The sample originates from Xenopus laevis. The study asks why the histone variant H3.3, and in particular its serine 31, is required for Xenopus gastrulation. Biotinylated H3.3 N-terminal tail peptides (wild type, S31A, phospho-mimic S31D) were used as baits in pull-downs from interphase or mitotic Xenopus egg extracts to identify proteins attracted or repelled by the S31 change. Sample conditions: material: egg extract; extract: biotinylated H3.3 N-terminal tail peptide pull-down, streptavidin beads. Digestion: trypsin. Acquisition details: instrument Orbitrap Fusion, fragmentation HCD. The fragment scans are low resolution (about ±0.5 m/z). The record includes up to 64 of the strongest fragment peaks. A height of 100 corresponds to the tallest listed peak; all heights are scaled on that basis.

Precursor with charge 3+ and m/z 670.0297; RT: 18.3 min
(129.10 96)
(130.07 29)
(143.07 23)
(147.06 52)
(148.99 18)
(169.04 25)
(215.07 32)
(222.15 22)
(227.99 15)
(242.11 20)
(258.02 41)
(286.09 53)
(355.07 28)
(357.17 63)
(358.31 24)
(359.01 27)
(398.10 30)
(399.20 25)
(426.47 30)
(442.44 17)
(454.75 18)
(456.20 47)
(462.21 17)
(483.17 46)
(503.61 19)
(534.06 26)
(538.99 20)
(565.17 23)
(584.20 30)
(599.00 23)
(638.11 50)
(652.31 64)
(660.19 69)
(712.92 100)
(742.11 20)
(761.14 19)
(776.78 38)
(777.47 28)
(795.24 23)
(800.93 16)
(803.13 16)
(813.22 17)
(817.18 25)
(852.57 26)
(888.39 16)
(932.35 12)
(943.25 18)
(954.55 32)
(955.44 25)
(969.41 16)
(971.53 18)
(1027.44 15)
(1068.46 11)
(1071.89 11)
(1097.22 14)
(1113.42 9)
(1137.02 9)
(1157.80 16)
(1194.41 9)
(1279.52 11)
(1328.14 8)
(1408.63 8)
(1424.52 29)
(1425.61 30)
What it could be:
1) VDAAVKPGSSDEGPNKPLVK - 99%
Chemical formula: C87H146N24O30
Monoisotopic mass: 2007.0637 Da
Mass error: +1.8 ppm
Backbone bonds with an ion: 8 of 19
Source protein: Trans-Golgi network integral membrane protein 1 (LOC108711586, A0A1L8H1U7)
Protein positions: 57-76
Organism: Xenopus laevis
Measured neutral mass: 2007.067 Da
Fragment assignments: 129.10 [y1-H2O] | 147.06 [y1] | 215.07 [b2] | 258.02 [a3] | 286.09 [b3] | 357.17 [b4] | 359.01 [y3] | 398.10 [y7(2+)] | 456.20 [y4 or b5] | 584.20 [b6 or y5] | 712.92 [y14(2+) or b15(2+)] | 776.78 [b16(2+) or y15(2+)] | 795.24 [y7] | 852.57 [y8] | 1027.44 [b11] | 1424.52 [b15 or y14]